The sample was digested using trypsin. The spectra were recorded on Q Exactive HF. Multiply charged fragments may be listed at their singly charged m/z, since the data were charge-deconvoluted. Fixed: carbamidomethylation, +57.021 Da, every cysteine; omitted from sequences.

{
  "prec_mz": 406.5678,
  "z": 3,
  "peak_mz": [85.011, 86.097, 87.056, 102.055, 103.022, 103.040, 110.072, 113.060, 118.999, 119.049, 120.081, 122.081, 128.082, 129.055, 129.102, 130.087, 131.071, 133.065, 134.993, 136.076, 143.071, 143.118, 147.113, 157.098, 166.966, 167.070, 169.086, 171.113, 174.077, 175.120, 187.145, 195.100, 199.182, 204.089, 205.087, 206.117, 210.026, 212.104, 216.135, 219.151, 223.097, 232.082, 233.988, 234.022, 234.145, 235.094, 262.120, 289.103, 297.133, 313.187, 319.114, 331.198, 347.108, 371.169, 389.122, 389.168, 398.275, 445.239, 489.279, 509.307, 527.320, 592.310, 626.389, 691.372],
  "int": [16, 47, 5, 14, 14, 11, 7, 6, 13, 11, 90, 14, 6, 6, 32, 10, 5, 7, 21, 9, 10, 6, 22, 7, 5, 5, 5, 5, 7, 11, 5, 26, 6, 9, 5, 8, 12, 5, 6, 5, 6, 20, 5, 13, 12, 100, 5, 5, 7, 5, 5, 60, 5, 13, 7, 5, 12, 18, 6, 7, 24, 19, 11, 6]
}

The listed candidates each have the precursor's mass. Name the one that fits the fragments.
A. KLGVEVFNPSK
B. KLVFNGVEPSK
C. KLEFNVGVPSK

Which one? A, KLGVEVFNPSK. How many b and y ions does each candidate match? 9 for A, 3 for B and 3 for C.

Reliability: 99%
Matched peaks: {"120.081": "imm. F", "331.198": "y3", "86.097": "imm. L/I", "129.102": "y1-H2O", "527.320": "b5", "147.113": "y1", "592.310": "y5", "445.239": "y4", "102.055": "imm. E", "398.275": "b4", "234.145": "y2", "626.389": "b6", "130.087": "y1-NH3", "157.098": "y3-H2O^2+", "509.307": "b5-H2O", "143.118": "internal-LG-CO", "691.372": "y6", "216.135": "y2-H2O", "313.187": "y3-H2O", "212.104": "internal-NP", "87.056": "imm. N", "262.120": "internal-FN", "171.113": "internal-LG"}